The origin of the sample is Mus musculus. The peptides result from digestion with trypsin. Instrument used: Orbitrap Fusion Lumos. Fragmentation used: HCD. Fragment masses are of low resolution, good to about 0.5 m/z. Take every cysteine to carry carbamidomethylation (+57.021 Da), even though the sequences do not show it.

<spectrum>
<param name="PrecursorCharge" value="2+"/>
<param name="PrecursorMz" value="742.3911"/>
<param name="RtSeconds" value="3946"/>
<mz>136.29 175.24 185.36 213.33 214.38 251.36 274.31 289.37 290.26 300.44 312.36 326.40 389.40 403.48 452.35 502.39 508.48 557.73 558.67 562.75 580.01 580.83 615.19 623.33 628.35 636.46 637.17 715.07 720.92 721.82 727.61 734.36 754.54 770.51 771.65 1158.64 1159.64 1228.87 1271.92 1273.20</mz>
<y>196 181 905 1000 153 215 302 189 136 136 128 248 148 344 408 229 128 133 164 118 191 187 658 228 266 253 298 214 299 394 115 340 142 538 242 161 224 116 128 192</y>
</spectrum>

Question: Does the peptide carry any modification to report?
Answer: Yes, carbamylation on K8.

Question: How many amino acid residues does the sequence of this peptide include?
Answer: The peptide is 11 residues long.

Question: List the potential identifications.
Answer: LVLCEVFK[+43.0058]YNR
Posterior probability: 90%

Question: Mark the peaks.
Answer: 175.24 [y1], 289.37 [y2], 452.35 [y3], 623.33 [y4], 770.51 [y5], 1158.64 [y8], 580.01 [y8^2+], 1271.92 [y9], 636.46 [y9^2+], 213.33 [b2], 326.40 [b3], 615.19 [b5], 185.36 [a2], 734.36 [parent-17^2+], 136.29 [imm. Y], 771.65 [y5 isotope]

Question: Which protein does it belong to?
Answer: Glutamine synthetase (Glul, P15105), residues 96 to 106; it is shared, with other genes numbering 2.